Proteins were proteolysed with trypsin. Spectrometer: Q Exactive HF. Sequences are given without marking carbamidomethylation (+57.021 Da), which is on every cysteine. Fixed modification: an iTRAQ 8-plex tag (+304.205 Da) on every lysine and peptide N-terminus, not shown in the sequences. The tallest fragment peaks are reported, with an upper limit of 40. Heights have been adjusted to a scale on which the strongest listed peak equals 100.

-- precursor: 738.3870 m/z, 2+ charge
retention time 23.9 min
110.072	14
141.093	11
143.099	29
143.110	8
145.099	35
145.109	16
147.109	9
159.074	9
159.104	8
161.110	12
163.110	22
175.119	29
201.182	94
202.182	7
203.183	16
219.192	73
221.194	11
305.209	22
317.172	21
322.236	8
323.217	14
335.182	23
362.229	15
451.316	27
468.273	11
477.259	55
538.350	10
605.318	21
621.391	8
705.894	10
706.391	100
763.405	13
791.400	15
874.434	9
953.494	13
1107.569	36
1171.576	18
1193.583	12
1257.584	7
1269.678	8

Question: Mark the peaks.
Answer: {"y_1 +K": 451.316, "y_2 +S": 538.350, "b_1 +G": 362.229, "b_2 +D": 477.259, "b_3 +Q": 605.318, "b_4 +W": 791.400, "b_5-CH4SO": 874.434, "a_4": 763.405, "p-CH4SO++": 706.391, "whole tag": 305.209}

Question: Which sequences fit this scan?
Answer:
  GDQWM(+15.99)SK | 99%

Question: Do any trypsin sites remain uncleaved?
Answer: Zero.